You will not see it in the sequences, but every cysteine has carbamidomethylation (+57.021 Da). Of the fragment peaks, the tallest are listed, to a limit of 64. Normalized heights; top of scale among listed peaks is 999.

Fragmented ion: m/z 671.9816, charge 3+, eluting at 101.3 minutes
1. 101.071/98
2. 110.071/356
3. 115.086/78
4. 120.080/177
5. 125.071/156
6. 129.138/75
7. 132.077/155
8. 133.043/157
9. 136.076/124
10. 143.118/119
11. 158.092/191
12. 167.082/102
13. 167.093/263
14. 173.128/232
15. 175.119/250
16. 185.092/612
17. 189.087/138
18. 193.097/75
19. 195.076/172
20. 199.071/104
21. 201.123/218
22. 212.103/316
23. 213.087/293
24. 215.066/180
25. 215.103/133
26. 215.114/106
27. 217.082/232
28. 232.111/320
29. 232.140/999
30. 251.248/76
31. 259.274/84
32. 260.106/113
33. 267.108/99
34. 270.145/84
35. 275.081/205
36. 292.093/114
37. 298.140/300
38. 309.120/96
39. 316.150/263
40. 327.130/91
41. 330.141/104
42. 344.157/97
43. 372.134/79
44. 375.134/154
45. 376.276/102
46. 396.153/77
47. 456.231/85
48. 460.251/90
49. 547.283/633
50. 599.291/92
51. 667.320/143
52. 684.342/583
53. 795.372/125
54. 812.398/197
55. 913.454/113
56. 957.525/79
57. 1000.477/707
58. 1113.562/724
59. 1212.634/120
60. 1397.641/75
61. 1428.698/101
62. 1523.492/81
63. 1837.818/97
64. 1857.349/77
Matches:
  DPNCVDTVLSTQHSIDGR | near certain
Theoretical neutral mass: 2012.9222 Da | Error: +0.4 ppm | Intensity explained: 78% | Backbone bonds with an ion: 13 of 17 | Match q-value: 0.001 | From protein: RNA-binding protein Musashi (MGAL_10B043474, A0A8B6D2S3) | Residues: 68-85 | Measured neutral mass: 2012.923 Da | Residues whose order the peaks leave open: D1-P2, C4-V5, D6-T7, I15-D16
Peaks accounted for: 101.071 [imm Q], 110.071 [imm H], 133.043 [imm C(cam)], 158.092 [y1-NH3], 173.128 [int TV-CO], 175.119 [y1], 185.092 [a2], 189.087 [int ST], 195.076 [b2-H2O], 199.071 [int DT-H2O], 201.123 [int TV], 212.103 [int PN], 213.087 [b2], 215.103 [int VD], 215.114 [y2-NH3], 217.082 [int DT], 232.111 [int CV-CO], 232.140 [y2], 260.106 [int CV], 275.081 [int NC], 298.140 [int VDT-H2O], 309.120 [b3-H2O], 316.150 [int VDT], 327.130 [b3], 330.141 [y3-NH3], 372.134 [int PNC], 375.134 [int CVD], 460.251 [y4], 547.283 [y5], 667.320 [y6-NH3], 684.342 [y6], 795.372 [y7-NH3], 812.398 [y7], 913.454 [y8], 1000.477 [y9], 1113.562 [y10], 1212.634 [y11], 1428.698 [y13]

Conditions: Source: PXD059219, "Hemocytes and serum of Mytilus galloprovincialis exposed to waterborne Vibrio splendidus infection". The sample is from Mytilus galloprovincialis. Sample conditions: run type: fraction series; material: hemocytes; tmt mix: 5 control and 5 Vibrio splendidus infected pools; fraction: high pH fraction 1. Proteolysis was carried out with trypsin. Acquisition instrument: LTQ Orbitrap Elite.